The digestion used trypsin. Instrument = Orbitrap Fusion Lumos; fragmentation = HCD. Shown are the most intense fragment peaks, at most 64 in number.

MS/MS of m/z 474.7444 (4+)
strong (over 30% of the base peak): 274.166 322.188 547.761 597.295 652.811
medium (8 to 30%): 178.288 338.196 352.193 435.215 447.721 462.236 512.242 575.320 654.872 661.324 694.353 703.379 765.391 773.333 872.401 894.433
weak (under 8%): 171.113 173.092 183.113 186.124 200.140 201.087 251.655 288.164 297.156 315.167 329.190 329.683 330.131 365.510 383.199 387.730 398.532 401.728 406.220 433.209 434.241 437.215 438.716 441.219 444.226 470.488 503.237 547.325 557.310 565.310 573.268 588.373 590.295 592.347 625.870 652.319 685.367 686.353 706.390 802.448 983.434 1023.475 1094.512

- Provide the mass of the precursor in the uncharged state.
  1894.948 Da, obtained as 4 × (m/z − 1.00728).

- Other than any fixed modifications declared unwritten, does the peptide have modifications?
  No modifications to list.

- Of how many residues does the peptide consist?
  The peptide has 16 residues.

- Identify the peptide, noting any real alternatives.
  GKEFIQVAEEAEKDFR
Match confidence: very strong, 99%
Competing matches: -

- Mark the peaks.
  y9++ (547.76), y10++ (597.30), y2 (322.19), y11-NH3++ (652.81), b4 (462.24), y11++ (661.32), b5 (575.32), y8++ (512.24), b6++ (352.19), b6 (703.38), y6 (765.39), y7 (894.43), y7++ (447.72), y5 (694.35), b2 (186.12), y9+++ (365.51), int(AE) (201.09), y11-H2O++ (652.32), y8-H2O++ (503.24), y8 (1023.48), y4 (565.31), b7++ (401.73), y9 (1094.51), b5++ (288.16), a5 (547.33), y11+++ (441.22), y10+++ (398.53), y7-H2O++ (438.72), b3-H2O (297.16), b6-NH3 (686.35), a4 (434.24), y3 (437.22), precursor-NH3++++ (470.49), y6++ (383.20), int(AE-CO) (173.09), int(AEE) (330.13), int(VA) (171.11), b5-H2O (557.31), b7 (802.45), b6-H2O (685.37), b3 (315.17), b4-H2O (444.23)

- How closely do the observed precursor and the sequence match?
  The calculated m/z comes out at 474.7429, for an error of +3.2 ppm.

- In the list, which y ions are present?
  y2, y3, y4, y5, y6, y7, y8, y9, y10 and y11.